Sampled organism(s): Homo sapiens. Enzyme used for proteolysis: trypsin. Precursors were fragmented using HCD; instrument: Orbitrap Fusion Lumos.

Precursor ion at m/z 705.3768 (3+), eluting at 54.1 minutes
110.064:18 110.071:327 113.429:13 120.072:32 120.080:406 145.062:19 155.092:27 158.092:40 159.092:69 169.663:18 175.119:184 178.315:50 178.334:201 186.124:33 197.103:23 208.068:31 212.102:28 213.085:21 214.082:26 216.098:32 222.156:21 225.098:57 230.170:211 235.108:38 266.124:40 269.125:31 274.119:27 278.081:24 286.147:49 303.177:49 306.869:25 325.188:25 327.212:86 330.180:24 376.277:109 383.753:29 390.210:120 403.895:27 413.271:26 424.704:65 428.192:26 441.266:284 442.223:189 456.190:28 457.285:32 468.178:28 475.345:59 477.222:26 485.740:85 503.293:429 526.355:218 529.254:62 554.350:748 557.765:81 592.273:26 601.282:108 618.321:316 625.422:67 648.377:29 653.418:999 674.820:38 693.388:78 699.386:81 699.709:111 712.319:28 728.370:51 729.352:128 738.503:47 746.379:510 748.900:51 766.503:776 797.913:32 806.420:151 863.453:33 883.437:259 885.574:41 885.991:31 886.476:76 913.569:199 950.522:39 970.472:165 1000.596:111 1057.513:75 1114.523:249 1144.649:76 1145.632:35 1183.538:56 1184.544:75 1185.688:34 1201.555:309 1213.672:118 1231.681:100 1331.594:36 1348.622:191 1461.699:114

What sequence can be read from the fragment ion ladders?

The neutral mass of the precursor (m/z 705.3768, 3+) is 2113.109 Da.

Beginning at water plus a proton (19.018), read the y ions from the C-terminus:
y1 175.119: +156.101 = R
y2 303.177: +128.058 = Q
y3 390.210: +87.033 = S
y4 503.293: +113.083 = L/I
y5 618.321: +115.028 = D
y6 746.379: +128.058 = Q
y7 883.437: +137.058 = H
y8 970.472: +87.035 = S
y10 1114.523: +144.051 = perhaps G + S (order unknown)
y11 1201.555: +87.032 = S
y12 1348.622: +147.067 = F
y13 1461.699: +113.077 = L/I
Subtract the last y ion from the whole peptide (MH+): 652.42 = residues not identified by this step

b ladder, read from the N-terminal end, beginning with a proton (1.007):
b2 441.266: +440.259 = perhaps N + P, after taking off the terminal +229.16 (order unknown)
b3 554.350: +113.084 = L/I
b4 653.418: +99.068 = V
b5 766.503: +113.085 = L/I
b6 913.569: +147.066 = F
b7 1000.596: +87.027 = S
b9 1144.649: +144.053 = perhaps G + S (order unknown)
b10 1231.681: +87.032 = S

So far the sequence reads [gap 440.259]LVLFS[gap 144.053]SHQDLSQR, with masses in place of the unread parts. I and L are not distinguished.

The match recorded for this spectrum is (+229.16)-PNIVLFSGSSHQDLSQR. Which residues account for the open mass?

Gap 440.259 -> (+229.16)-PN (440.259)
Gap 144.053 -> GS (144.053)
Whole peptide: calculated 2113.112 Da, measured 2113.109.

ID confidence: high, 99%
Fragment assignments:
110.071  imm. H
120.080  imm. F
145.062  SG internal
158.092  y1-NH3
175.119  y1
197.103  SH-CO internal
216.098  SQ internal
225.098  SH internal
230.170  tag ion
235.108  FS internal
266.124  HQ internal
303.177  y2
390.210  y3
413.271  a2
441.266  b2
442.223  y7++
477.222  y8-NH3++
485.740  y8++
503.293  y4
526.355  a3
529.254  y9++
554.350  b3
557.765  y10++
592.273  y11-H2O++
601.282  y11++
618.321  y5
625.422  a4
653.418  b4
674.820  y12++
699.709  prec-NH3+++
728.370  y6-H2O
729.352  y6-NH3
738.503  a5
746.379  y6
748.900  b12++
766.503  b5
797.913  b13-NH3++
806.420  b13++
883.437  y7
885.574  a6
913.569  b6
970.472  y8
1000.596  b7
1114.523  y10
1144.649  b9
1183.538  y11-H2O
1184.544  y11-H2O isotope
1201.555  y11
1213.672  b10-H2O
1231.681  b10
1331.594  y12-NH3
1348.622  y12
1461.699  y13